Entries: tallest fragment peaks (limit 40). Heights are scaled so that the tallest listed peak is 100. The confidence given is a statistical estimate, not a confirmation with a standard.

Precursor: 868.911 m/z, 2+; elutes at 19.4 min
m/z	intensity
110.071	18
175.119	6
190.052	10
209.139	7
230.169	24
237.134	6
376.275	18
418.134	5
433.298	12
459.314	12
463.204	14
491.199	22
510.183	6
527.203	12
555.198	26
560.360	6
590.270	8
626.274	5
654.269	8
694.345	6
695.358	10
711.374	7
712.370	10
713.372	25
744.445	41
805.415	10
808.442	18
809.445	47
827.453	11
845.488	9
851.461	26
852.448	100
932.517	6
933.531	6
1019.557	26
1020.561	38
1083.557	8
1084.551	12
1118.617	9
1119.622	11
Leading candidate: (ac)-M(ox)NNHVSSTPSTM(ox)K(tmt) (prob. 99%)
Cleavages seen: 6 of 12
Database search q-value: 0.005
Protein: Fatty acid CoA ligase Acsl3 (Acsl3, Q9CZW4)
Taxon: Mus musculus
What each peak is:
- 110.071: imm(H)
- 190.052: b1+
- 230.169: cleaved tag
- 376.275: y1+
- 418.134: b3+
- 459.314: y2-CH4SO+
- 491.199: b4-CH4SO+
- 527.203: a4+
- 555.198: b4+
- 560.360: y3-CH4SO+
- 590.270: b5-CH4SO+
- 626.274: a5+
- 654.269: b5+
- 744.445: y5-CH4SO+
- 808.442: y5+
- 845.488: y6-CH4SO+
- 1019.557: y8-CH4SO+
- 1083.557: y8+
- 1118.617: y9-CH4SO+
- 1119.622: y9-CH4SO+ 13C

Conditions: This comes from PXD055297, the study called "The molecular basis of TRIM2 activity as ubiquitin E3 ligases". Species in the dataset: Homo sapiens and Mus musculus. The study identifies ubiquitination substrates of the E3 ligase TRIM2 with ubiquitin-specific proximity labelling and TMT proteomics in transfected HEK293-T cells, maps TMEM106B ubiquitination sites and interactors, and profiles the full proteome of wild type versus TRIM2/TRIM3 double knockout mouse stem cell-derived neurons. Sample conditions: method: TMT isobaric labelling, high pH reversed-phase fractionation, nanoLC-MS/MS DDA; fraction: fraction 7. Proteolytic enzyme: trypsin. Tandem mass spectra were obtained by HCD.